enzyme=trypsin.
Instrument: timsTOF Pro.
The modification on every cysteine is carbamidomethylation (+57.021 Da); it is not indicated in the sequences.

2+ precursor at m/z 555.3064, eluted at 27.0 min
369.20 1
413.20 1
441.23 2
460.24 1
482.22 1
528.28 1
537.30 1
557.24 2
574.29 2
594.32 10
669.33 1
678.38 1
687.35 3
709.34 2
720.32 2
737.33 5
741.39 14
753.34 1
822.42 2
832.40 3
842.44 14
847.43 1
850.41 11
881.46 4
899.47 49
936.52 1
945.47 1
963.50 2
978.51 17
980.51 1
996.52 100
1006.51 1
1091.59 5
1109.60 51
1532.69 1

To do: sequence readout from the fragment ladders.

Neutral mass 1108.598 Da (precursor m/z 555.3064, 2+).

y ladder as read from the C-terminus, with water plus a proton (19.018) as the base:
y? 537.30: +518.28 = an unresolved gap
y? 594.32: +57.02 = G
y? 741.39: +147.07 = F
y? 842.44: +101.05 = T
y? 899.47: +57.03 = G
y? 996.52: +97.05 = P
Step from the last y ion to MH+: 113.09 = L/I

b ladder (N-terminus first), start = proton (1.007):
b? 687.35: +686.34 = an unresolved gap
b? 850.41: +163.06 = Y
b? 963.50: +113.09 = L/I
Delta mass, final b ion to full peptide (MH+ minus water): 128.09 = K

The complement of y 537.30 lies 114.04 from b 687.35: N

The assignment is LPGTFGNYIK, and calculation gives its mass as 1108.592 Da. The masses do not tell L from I, so that choice is not read from the ladders.

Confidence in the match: very high
Ion assignments: 537.30 (y4) | 594.32 (y5) | 741.39 (y6) | 842.44 (y7) | 899.47 (y8) | 996.52 (y9) | 687.35 (b7) | 850.41 (b8) | 963.50 (b9) | 413.20 (y7-17(2+)) | 881.46 (y8-18) | 441.23 (y8-18(2+)) | 978.51 (y9-18) | 669.33 (b7-18) | 832.40 (b8-18) | 945.47 (b9-18) | 1109.60 (p)